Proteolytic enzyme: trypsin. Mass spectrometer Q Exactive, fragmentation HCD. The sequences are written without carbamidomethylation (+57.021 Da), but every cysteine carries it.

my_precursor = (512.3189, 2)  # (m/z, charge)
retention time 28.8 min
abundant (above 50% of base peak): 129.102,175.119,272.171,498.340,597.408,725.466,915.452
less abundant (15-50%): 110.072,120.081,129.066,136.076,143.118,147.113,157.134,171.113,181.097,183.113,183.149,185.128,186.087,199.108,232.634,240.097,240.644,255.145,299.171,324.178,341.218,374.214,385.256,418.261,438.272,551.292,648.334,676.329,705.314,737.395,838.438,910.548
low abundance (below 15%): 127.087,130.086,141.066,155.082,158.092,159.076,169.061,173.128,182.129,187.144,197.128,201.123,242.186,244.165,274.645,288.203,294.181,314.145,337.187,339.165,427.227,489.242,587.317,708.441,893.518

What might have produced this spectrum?
IGQQVIIPR
Reliability: 0.99

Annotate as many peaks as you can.
175.119: y1 | 272.171: y2 | 385.256: y3 | 498.340: y4 | 597.408: y5 | 725.466: y6 | 910.548: y8 | 171.113: b2 | 299.171: b3 | 427.227: b4 | 158.092: y1-17 | 255.145: y2-17 | 708.441: y6-17 | 893.518: y8-17 | 143.118: a2 | 314.145: int(GQQ) | 341.218: int(QVI)

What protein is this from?
Ubiquitin carboxyl-terminal hydrolase 37 (USP37, Q86T82), residues 578 to 586.